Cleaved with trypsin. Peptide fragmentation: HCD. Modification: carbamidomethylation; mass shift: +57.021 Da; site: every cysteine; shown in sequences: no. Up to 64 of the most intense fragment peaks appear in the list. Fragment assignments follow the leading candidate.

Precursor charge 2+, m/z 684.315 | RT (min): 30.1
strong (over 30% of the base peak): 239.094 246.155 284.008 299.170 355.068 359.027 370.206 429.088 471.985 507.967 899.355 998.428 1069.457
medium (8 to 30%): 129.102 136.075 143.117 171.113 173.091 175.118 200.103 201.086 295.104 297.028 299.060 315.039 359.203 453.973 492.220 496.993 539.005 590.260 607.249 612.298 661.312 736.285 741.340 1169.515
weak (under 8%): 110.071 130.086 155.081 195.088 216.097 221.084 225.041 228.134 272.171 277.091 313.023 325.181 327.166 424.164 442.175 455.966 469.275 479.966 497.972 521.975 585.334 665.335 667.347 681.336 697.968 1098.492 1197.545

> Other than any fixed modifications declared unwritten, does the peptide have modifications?
No, there is none to report.

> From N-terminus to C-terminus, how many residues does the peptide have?
Length: 12 residues.

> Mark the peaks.
y1 = 175.118, y2 = 246.155, y4 = 492.220, y5 = 607.249, y6 = 736.285, y7 = 899.355, y8 = 998.428, y9 = 1069.457, b2 = 171.113, b3 = 299.170, b4 = 370.206, b5 = 469.275, y10-H2O++ = 590.260, a2 = 143.117, internal-QA = 200.103, internal-VQ = 228.134, imm. Y = 136.075

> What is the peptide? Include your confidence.
AVQAVYEDMDAR
Match probability: 0.99